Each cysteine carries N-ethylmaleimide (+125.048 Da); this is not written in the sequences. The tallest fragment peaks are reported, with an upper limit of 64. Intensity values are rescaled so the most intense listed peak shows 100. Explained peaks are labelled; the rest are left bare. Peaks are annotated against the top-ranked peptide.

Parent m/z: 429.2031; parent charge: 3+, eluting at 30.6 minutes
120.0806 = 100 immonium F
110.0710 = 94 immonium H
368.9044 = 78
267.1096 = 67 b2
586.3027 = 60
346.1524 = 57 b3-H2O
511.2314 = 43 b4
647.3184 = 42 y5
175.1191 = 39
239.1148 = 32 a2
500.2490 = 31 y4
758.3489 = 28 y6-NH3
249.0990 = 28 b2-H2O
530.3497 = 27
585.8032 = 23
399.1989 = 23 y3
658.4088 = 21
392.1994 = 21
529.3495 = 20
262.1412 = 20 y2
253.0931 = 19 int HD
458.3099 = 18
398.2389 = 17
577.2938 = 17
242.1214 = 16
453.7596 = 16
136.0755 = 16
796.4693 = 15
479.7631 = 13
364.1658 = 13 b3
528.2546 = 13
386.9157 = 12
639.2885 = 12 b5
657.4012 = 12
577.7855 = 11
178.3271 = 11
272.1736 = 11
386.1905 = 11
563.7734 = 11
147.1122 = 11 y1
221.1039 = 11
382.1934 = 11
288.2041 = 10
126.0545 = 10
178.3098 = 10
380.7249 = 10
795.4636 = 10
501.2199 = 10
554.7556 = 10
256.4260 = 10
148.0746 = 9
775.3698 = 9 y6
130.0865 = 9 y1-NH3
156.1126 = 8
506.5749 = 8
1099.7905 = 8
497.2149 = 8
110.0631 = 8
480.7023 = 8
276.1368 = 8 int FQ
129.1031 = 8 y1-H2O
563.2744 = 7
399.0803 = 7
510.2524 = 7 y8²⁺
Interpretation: HEPFQFTHDK [99%]
PTMs: none; Theoretical neutral mass: 1284.5887 Da; Explained intensity: 49%; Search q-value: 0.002; Order taken from the database: H1-E2

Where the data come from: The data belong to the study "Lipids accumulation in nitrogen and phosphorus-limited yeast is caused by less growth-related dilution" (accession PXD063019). Species in the dataset: Yarrowia lipolytica and Rhodotorula toruloides. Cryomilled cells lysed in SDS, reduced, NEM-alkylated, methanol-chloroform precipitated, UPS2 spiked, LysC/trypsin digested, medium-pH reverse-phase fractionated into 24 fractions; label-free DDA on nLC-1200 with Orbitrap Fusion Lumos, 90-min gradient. Proteolysis: trypsin. Acquired with HCD fragmentation.